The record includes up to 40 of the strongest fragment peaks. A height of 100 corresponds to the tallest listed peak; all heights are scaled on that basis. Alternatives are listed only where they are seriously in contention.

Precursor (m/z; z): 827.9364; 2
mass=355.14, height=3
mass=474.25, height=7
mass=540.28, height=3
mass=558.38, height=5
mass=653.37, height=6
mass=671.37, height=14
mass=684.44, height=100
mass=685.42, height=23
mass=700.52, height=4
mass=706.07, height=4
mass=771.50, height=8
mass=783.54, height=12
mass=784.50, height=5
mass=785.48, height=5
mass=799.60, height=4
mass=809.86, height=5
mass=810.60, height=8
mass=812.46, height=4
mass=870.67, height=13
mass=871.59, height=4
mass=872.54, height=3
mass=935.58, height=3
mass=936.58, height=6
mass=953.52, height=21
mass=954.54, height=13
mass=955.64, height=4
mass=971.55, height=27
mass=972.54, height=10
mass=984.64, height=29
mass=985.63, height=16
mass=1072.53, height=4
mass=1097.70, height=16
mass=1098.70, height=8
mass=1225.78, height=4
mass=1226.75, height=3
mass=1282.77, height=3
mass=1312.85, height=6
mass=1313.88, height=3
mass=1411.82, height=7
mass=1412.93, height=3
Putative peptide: AEAASQINSVPITEPK, probability 99%
Mods: none | Molecular formula: C71H119N19O26 | Precursor error: +0.5 ppm | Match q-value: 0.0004 | Order not shown by the fragments: A1-A4, P11-I12, P15-K16
Fragment assignments:
mass=355.14, height=3 n/a
mass=474.25, height=7 y(4)
mass=540.28, height=3 b(6)-H2O
mass=558.38, height=5 b(6)
mass=653.37, height=6 b(7)-H2O
mass=671.37, height=14 b(7)
mass=684.44, height=100 y(6)
mass=685.42, height=23 y(6) 13C
mass=700.52, height=4 n/a
mass=706.07, height=4 n/a
mass=771.50, height=8 n/a
mass=783.54, height=12 y(7)
mass=784.50, height=5 y(7) 13C
mass=785.48, height=5 b(8)
mass=799.60, height=4 n/a
mass=809.86, height=5 n/a
mass=810.60, height=8 n/a
mass=812.46, height=4 n/a
mass=870.67, height=13 y(8)
mass=871.59, height=4 y(8) 13C
mass=872.54, height=3 b(9)
mass=935.58, height=3 n/a
mass=936.58, height=6 n/a
mass=953.52, height=21 b(10)-H2O
mass=954.54, height=13 n/a
mass=955.64, height=4 n/a
mass=971.55, height=27 b(10)
mass=972.54, height=10 b(10) 13C
mass=984.64, height=29 y(9)
mass=985.63, height=16 y(9) 13C
mass=1072.53, height=4 n/a
mass=1097.70, height=16 y(10)
mass=1098.70, height=8 y(10) 13C
mass=1225.78, height=4 y(11)
mass=1226.75, height=3 y(11) 13C
mass=1282.77, height=3 b(13)
mass=1312.85, height=6 y(12)
mass=1313.88, height=3 y(12) 13C
mass=1411.82, height=7 b(14)
mass=1412.93, height=3 b(14) 13C

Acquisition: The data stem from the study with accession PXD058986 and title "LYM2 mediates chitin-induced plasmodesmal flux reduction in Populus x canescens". The origin of the sample is Populus tremula x Populus alba. Recorded for this sample: strain: INRA 717-1B4; material: leaf; extract: chitin bead affinity pull-down, SDS-PAGE gel slice in-gel tryptic digest. The protease here was trypsin. The spectra were recorded on LTQ Orbitrap Velos. Low-resolution MS/MS; allow 0.5 m/z on fragment masses.